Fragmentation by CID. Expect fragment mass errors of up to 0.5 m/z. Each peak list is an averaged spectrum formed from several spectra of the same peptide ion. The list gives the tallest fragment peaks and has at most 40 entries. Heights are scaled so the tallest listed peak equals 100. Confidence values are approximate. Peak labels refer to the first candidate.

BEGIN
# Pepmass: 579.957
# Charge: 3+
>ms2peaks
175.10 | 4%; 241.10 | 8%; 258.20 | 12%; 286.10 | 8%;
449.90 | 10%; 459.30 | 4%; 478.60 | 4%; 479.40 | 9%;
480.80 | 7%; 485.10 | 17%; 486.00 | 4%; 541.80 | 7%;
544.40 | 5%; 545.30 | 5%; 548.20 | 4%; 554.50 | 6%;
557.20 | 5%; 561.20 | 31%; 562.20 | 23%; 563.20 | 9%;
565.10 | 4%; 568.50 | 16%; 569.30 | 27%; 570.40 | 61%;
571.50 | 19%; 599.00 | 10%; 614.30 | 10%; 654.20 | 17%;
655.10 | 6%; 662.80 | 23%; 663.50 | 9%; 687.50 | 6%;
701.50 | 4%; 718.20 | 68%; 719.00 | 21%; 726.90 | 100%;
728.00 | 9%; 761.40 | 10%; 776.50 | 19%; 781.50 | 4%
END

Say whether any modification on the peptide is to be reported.
The answer is no.

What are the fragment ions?
y1+	175.10
y5+	557.20
y6+	614.30
y7+	761.40
y8++	449.90
y10++	541.80
y11++	599.00
y12++	662.80
y13++	726.90
y14++	776.50
b2+	286.10
a2+	258.20
y9++ or y13+++	485.10

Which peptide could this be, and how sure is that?
WVQQNIAHFGGNPNR (high)

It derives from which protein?
Acylcarnitine hydrolase (Ces2c, O70631), residues 209 to 223.

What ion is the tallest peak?
At m/z 726.90: y13++, corresponding to the last 13 residues (QQNIAHFGGNPNR), charge 2+.